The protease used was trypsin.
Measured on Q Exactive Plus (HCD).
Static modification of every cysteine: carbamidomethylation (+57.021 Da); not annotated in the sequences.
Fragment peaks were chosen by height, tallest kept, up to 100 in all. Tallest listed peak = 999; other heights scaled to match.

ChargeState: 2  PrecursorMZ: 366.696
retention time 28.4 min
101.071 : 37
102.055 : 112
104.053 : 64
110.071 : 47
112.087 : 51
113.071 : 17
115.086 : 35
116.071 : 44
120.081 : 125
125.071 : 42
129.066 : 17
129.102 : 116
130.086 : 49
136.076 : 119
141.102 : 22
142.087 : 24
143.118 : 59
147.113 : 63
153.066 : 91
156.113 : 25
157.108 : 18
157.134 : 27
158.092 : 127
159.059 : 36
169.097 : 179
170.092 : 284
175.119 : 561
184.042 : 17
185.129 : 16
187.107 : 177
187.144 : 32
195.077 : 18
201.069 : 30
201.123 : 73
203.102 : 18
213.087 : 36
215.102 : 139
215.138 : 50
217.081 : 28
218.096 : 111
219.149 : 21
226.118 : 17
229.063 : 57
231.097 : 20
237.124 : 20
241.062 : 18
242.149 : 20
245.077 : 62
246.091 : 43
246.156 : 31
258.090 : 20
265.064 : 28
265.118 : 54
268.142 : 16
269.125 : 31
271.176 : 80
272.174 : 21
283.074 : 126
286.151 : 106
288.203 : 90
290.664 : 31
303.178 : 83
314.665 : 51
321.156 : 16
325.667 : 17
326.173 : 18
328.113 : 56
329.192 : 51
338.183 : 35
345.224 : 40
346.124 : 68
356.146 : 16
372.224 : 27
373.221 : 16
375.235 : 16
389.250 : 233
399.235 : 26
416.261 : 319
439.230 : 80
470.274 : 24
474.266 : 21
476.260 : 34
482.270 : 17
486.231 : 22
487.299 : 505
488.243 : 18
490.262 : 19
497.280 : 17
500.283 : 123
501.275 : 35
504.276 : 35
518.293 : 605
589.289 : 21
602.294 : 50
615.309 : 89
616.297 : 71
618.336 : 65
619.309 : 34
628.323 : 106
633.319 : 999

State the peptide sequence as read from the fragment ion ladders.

The precursor ion at m/z 366.696 carries charge 2+, so its neutral mass is 731.377 Da.

The y ions, taken from the C-terminus, build up from water plus a proton (19.018):
y1 175.119: +156.101 = R
y2 288.203: +113.084 = L/I
y3 345.224: +57.021 = G
y4 416.261: +71.037 = A
y5 487.299: +71.038 = A
The whole peptide (MH+) lies 245.09 above the last y ion, matching a mass that would fit M + N

What the steps support is [245.09]AAGLR; they leave the rest open. L = Leu or Ile.

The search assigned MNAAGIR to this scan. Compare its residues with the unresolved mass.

245.09 Da is MN, whose residues add up to 245.083.
Its calculated mass is 731.375 Da, and the precursor gives 731.377.

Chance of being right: 95%
Peak annotations: 104.053 is Imm-M; 112.087 is Imm-R-NH3; 157.108 is y1-H2O+; 158.092 is y1-NH3+; 175.119 is y1+; 218.096 is a2+; 229.063 is b2-NH3+; 242.149 is internal-AGI; 246.091 is b2+; 271.176 is y2-NH3+; 288.203 is y2+; 345.224 is y3+; 399.235 is y4-NH3+; 416.261 is y4+; 470.274 is y5-NH3+; 487.299 is y5+